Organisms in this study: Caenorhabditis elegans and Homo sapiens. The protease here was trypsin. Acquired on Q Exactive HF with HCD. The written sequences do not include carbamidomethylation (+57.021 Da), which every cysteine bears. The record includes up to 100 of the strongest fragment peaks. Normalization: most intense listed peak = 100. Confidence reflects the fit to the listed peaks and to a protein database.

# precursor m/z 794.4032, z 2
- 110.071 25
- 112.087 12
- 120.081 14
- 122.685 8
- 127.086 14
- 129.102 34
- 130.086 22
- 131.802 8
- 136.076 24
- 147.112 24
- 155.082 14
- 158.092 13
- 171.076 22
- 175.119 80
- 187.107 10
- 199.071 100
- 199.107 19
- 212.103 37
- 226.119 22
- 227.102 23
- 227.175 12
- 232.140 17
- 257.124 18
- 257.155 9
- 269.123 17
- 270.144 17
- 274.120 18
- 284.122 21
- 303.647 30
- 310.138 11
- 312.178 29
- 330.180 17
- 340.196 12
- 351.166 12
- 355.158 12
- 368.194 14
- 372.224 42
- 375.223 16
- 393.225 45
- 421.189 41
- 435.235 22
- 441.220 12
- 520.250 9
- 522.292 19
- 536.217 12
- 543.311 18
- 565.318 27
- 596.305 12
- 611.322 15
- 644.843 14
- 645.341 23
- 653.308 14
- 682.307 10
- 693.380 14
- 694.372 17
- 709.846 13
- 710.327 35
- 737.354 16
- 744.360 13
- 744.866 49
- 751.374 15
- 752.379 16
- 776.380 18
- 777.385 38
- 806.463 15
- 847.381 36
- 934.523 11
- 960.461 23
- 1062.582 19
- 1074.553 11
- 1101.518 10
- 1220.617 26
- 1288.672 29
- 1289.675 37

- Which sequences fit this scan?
  NPGVFLIHGPDEHR - high, 99%

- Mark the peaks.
  110.071: imm H
112.087: imm R-NH3
120.081: imm F
158.092: y1-NH3
175.119: y1
212.103: b2
269.123: b3
312.178: y2
340.196: a4
351.166: b4-NH3
368.194: b4
441.220: y3
611.322: b6-NH3
653.308: y5
710.327: y6
847.381: y7
960.461: y8
1220.617: y10

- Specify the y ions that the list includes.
  y1, y2, y3, y5, y6, y7, y8 and y10.